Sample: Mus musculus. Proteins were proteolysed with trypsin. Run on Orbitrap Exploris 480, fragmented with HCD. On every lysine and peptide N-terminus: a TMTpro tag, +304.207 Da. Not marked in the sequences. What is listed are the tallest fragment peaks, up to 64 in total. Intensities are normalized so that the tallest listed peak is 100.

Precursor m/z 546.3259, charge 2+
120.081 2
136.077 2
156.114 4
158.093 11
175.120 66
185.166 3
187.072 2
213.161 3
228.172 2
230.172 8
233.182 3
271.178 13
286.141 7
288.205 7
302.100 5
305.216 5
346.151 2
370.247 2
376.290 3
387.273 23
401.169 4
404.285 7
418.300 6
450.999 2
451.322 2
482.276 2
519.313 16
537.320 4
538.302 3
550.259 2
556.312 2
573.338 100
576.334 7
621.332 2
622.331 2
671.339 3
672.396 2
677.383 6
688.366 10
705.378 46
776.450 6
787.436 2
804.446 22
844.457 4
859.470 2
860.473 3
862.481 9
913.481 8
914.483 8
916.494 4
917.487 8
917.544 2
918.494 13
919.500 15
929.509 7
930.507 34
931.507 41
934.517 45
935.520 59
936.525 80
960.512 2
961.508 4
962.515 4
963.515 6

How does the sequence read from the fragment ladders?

The neutral mass calculated from the precursor m/z 546.3259 and charge 2+ is 1090.637 Da.

y series read C-terminus first; origin at water plus a proton (19.018):
y1 175.120: +156.102 = R
y2 288.205: +113.085 = L/I
y3 387.273: +99.068 = V
y? 573.338: +186.065 = a gap that fits W, or A + D, or E + G (order open)
y? 688.366: +115.028 = D
From: last y ion; to: whole peptide (MH+); difference: 403.28 = V with the terminal +304.21

b ions in order from the N-terminus, measured from a proton (1.007):
b1 404.285: +403.278 = V with the terminal +304.21
b2 519.313: +115.028 = D
b3 576.334: +57.021 = G
b4 705.378: +129.044 = E
b5 804.446: +99.068 = V
Gap between the last b ion and the whole peptide (MH+, less water): 269.19 = a gap that fits L/I + R (order open)

The spectrum is assigned to VDGEVLR, calculated mass 1090.631 Da. The mass differences alone cannot distinguish L from I.

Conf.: confident
Annotated peaks:
- y1-NH3, 158.093
- y1, 175.120
- internal VL-CO, 185.166
- internal GE, 187.072
- internal VL, 213.161
- y2-NH3, 271.178
- internal GEV, 286.141
- y2, 288.205
- internal DGE, 302.100
- whole tag, 305.216
- y3-NH3, 370.247
- a1, 376.290
- y3, 387.273
- internal DGEV, 401.169
- b1, 404.285
- b2, 519.313
- p-H2O(2+), 537.320
- y5-NH3, 556.312
- y5, 573.338
- b3, 576.334
- y6-NH3, 671.339
- a4, 677.383
- y6, 688.366
- b4, 705.378
- a5, 776.450
- b5, 804.446